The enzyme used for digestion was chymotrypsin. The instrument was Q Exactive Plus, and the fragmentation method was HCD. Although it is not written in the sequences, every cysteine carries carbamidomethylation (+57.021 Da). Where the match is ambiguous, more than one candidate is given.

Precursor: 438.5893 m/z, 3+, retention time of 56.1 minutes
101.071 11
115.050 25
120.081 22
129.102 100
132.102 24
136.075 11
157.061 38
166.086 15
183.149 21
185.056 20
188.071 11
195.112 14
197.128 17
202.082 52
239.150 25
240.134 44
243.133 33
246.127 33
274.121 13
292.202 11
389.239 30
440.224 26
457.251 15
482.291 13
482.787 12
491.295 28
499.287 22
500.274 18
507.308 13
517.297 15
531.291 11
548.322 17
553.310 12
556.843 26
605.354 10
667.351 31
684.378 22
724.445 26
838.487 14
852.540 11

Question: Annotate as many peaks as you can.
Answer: y1+ (132.102), y3+ (389.239), y4+ (517.297), y8++ (507.308), y9++ (556.843), b2+ (202.082), b4+ (457.251), b6+ (684.378), y2-H2O+ (243.133), y4-H2O+ (499.287), y4-NH3+ (500.274), y10-NH3++ (605.354), b2-NH3+ (185.056), b4-NH3+ (440.224), b5-NH3+ (553.310), b6-NH3+ (667.351), imm Q (101.071)

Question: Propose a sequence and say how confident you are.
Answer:
#1 SNVRINLQKEI, 99%

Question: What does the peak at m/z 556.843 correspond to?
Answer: m/z 556.843 is identified as y9++, representing the last 9 residues (VRINLQKEI), charge 2+.

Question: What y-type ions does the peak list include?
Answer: y1, y3, y4, y8 and y9.

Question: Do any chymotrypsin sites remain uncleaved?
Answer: Number missed: 1, directly after L7.